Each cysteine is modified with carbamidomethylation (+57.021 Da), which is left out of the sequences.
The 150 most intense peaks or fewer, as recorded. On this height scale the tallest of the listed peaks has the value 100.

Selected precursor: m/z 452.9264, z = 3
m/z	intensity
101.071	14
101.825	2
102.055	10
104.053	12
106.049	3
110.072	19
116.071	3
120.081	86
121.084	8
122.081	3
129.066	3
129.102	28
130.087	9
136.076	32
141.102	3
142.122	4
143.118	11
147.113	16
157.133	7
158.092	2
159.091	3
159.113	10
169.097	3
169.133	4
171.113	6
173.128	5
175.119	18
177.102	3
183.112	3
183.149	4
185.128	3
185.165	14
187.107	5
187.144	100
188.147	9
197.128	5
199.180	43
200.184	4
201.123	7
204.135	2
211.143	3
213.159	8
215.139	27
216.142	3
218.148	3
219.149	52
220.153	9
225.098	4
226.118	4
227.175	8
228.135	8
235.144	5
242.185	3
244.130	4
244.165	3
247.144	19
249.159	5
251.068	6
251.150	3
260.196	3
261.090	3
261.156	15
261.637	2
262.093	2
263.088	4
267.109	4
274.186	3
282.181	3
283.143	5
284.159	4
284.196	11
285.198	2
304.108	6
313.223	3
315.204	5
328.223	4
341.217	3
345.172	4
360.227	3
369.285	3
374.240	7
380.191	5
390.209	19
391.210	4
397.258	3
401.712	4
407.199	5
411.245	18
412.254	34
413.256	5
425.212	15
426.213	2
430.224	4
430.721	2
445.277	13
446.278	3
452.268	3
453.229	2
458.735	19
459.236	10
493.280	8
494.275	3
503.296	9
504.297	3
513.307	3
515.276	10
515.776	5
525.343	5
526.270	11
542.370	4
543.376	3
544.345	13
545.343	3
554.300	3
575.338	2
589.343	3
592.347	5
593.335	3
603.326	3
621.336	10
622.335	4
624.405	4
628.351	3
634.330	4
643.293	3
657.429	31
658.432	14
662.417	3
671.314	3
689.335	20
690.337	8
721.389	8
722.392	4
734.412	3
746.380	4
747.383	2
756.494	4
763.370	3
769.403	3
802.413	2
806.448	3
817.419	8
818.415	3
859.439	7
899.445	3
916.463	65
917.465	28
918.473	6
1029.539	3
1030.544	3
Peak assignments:
| m/z | ion |
|---|---|
| 110.072 | Imm-H |
| 136.076 | Imm-Y |
| 158.092 | y(1)-NH3 |
| 175.119 | y(1) |
| 187.144 | a(2) |
| 188.147 | a(2) M+1 |
| 197.128 | b(2)-H2O |
| 215.139 | b(2) |
| 216.142 | b(2) M+1 |
| 228.135 | IGG internal |
| 274.186 | y(2) |
| 284.196 | LIG internal |
| 285.198 | LIG internal M+1 |
| 328.223 | b(3) |
| 341.217 | LIGG internal |
| 345.172 | y(5)++ |
| 401.712 | y(6)++ |
| 411.245 | y(3) |
| 430.224 | y(7)++ |
| 458.735 | y(8)++ |
| 459.236 | y(8)++ M+1 |
| 515.276 | y(9)++ |
| 515.776 | y(9)++ M+1 |
| 526.270 | y(4) |
| 689.335 | y(5) |
| 690.337 | y(5) M+1 |
| 802.413 | y(6) |
| 859.439 | y(7) |
| 916.463 | y(8) |
| 917.465 | y(8) M+1 |
| 918.473 | y(8) M+2 |
| 1029.539 | y(9) |
| 1030.544 | y(9) M+1 |
Top hit: TILIGGLYDHVR, probability 0.99
Elemental formula: C62H101N17O17; Theoretical neutral mass: 1355.7561 Da; Precursor mass error: +0.9 ppm; Intensity explained: 35%; Bond coverage: 10 of 11; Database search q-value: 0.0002; Neutral mass: 1355.757 Da; Order taken from the database: T1-I2
Looks chimeric with: FVLVAINK, 2+, precursor 452.29. Ions: y(1) 147.113, b(2) 247.144, y(2) 261.156, b(3) 360.227, y(3) 374.240, y(4) 445.277, y(5) 544.345, y(6) 657.429, y(7) 756.494

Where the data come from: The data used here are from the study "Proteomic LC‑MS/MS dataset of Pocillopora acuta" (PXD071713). Taxonomy: Pocillopora acuta. Sample details: material: whole larvae (pool of 10); time: stage 4 settler. Digestion of the proteins employed trypsin. Instrument = Q Exactive HF; fragmentation = HCD.